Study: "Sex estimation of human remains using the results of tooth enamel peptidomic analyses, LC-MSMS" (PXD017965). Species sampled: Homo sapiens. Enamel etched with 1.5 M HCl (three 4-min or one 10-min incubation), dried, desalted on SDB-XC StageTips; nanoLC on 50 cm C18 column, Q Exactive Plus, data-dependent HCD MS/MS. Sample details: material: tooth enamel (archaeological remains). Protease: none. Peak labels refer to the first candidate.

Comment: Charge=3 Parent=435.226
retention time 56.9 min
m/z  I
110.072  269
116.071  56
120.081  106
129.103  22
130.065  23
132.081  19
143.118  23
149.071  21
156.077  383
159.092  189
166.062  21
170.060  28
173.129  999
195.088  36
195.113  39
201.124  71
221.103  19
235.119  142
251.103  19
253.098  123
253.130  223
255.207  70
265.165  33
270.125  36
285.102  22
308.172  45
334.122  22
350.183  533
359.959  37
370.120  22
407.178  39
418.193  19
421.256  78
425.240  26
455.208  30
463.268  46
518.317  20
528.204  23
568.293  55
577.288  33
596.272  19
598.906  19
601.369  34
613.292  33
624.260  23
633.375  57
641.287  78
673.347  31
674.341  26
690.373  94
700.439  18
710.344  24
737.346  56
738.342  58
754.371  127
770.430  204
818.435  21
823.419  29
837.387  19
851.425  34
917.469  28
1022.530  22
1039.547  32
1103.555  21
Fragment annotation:
ion	m/z
y1	156.077
y2	253.130
y3	350.183
y4	463.268
y6	633.375
y7	770.430
y8	917.469
y9	1103.555
b2	201.124
y2-H2O	235.119
y9-CH4SO	1039.547
a2	173.129
HG internal	195.088
PP internal	195.113
M[Oxidation]H internal	285.102
HGL internal	308.172
WM[Oxidation] internal	334.122
HGLL internal	421.256
M[Oxidation]HGL internal	455.208
WM[Oxidation]HG internal	528.204
H immonium	110.072
W immonium	159.092
Top hit: SLWM[Oxidation]HGLLPPH (0.99)
PTMs: oxidation on M4 | Molecular formula: C61H90N16O14S | Calculated mass: 1302.6543 Da | Matched intensity: 68% | Protein match: Ameloblastin (AMBN, Q9NP70) | Position in protein: 73-83 | Taxon: Homo sapiens